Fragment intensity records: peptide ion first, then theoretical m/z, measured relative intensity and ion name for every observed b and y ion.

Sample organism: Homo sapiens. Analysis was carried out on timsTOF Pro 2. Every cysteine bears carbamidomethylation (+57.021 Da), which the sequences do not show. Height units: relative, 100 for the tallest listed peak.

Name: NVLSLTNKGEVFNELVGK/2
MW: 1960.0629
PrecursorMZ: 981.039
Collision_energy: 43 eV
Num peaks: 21
204.134 43 y2
303.203 26 y3
327.203 30 b3
414.235 54 b4
416.287 23 y4
527.319 11 b5
545.329 13 y5
628.366 41 b6
659.372 100 y6
806.441 53 y7
870.504 11 b8
1034.552 47 y9
1056.568 24 b10
1091.573 48 y10
1155.637 27 b11
1219.668 21 y11
1333.711 14 y12
1434.759 29 y13
1545.791 26 b14
1634.875 11 y15
1658.875 53 b15

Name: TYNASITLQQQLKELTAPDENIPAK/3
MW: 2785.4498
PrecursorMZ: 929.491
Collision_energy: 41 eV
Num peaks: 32
265.118 56 b2
315.203 78 y3
379.161 100 b3
442.230 63 y8++
450.198 28 b4
528.272 67 y10++
537.230 42 b5
542.330 29 y5
584.814 28 y11++
649.335 87 y12++
650.314 67 b6
671.372 15 y6
751.362 35 b7
809.925 51 b14++
833.954 62 y15++
883.452 68 y8
897.983 15 y16++
954.489 54 y9
962.013 100 y17++
992.505 14 b9
1018.555 28 y18++
1055.537 55 y10
1069.079 79 y19++
1123.071 54 b20++
1125.621 74 y20++
1168.621 17 y11
1169.137 14 y21++
1204.655 74 y22++
1261.677 13 y23++
1285.161 14 b23++
1297.663 47 y12
1361.706 14 b12

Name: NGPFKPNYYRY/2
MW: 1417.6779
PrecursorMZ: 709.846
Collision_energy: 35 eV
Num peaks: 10
416.193 12 b4
501.246 42 y3
755.383 23 b7
778.352 21 y5
875.405 100 y6
918.447 10 b8
1003.500 9 y7
1150.568 33 y8
1247.621 23 y9
1304.642 9 y10

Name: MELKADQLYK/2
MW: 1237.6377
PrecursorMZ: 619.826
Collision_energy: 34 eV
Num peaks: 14
261.090 45 b2
310.176 50 y2
374.174 67 b3
423.260 35 y3
502.269 53 b4
551.319 50 y4
573.307 47 b5
666.346 42 y5
737.383 100 y6
816.392 70 b7
865.478 23 y7
929.476 75 b8
978.562 37 y8
1092.539 42 b9